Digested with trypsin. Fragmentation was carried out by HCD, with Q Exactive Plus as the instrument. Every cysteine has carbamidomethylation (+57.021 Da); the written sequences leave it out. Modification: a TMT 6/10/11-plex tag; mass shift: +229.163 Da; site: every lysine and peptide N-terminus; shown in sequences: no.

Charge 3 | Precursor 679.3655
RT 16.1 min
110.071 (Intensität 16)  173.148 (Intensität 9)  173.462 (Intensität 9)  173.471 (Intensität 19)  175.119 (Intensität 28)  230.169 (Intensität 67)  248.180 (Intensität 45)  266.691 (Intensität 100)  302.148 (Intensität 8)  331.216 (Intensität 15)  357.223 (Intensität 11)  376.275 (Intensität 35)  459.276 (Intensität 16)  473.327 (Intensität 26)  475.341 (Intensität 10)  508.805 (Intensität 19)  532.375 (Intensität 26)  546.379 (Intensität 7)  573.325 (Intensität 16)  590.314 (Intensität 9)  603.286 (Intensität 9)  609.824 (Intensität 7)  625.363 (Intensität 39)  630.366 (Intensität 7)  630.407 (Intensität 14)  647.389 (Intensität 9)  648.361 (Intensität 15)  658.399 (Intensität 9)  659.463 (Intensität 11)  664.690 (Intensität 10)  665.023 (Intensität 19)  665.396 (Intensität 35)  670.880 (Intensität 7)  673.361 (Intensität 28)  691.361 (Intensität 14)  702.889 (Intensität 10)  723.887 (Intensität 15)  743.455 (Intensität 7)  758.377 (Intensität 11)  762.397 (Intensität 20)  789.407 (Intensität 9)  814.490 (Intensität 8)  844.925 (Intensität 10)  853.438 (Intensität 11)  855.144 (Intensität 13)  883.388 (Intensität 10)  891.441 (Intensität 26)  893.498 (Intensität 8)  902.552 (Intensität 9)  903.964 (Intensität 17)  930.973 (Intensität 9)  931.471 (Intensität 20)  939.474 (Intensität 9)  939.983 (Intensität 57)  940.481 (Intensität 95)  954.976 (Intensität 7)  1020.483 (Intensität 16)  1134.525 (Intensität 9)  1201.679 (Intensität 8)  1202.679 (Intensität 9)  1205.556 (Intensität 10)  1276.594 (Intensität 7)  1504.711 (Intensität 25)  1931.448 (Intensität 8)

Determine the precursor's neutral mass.
2035.075 Da = 3 × (m/z − 1.00728).

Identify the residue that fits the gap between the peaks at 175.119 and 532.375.
Between the peaks lies a gap of 357.256, matching lysine (K) with a TMT 6/10/11-plex tag, for which the residue mass is 357.258.

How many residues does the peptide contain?
Residue count: 14.

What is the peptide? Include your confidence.
TQMTAEENAALDKR
Reliability: 0.99
Also possible: nothing close

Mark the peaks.
y1 (175.12), y2 (532.38), y2(2+) (266.69), y6 (902.55), y7(2+) (508.81), y8(2+) (573.33), y10(2+) (673.36), y11(2+) (723.89), y12(2+) (789.41), y13(2+) (853.44), b1 (331.22), b2 (459.28), b3 (590.31), b4 (691.36), b5 (762.40), b6 (891.44), b7 (1020.48), b8 (1134.53), b9 (1205.56), b10 (1276.59), b12 (1504.71), y4-NH3 (743.46), y5-NH3 (814.49), y13-NH3(2+) (844.93), whole tag (230.17)

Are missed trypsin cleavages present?
Missed cleavage count: 1; located after K13.